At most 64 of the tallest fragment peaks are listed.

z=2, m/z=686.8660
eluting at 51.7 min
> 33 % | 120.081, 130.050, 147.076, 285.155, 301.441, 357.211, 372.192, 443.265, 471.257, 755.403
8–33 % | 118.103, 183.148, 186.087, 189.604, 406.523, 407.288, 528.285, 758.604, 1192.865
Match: [Gln->pyro-Glu]-QLFVGQVFNPLQ
Match confidence: 99%
PTMs: cyclisation to pyroglutamate on the N-terminus | Molecular formula: C66H97N15O17 | Monoisotopic mass: 1371.7187 Da | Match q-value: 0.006 | Neutral mass: 1371.717 Da | Order not shown by the fragments: Q1-F3, Q6-V7, F8-N9, P10-L11
Explained peaks: {"147.076": "y_1", "357.211": "y_3", "372.192": "b_3", "471.257": "b_4", "528.285": "b_5", "755.403": "b_7", "130.050": "y_1-NH3", "443.265": "a_4", "186.087": "internal-GQ", "285.155": "internal-VGQ", "120.081": "imm. F"}

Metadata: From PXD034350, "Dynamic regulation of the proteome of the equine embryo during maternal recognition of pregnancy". Origin (species): Equus caballus. The sample: material: embryo (conceptus). Proteins were digested with trypsin. Instrument: Q Exactive HF (fragmentation by HCD).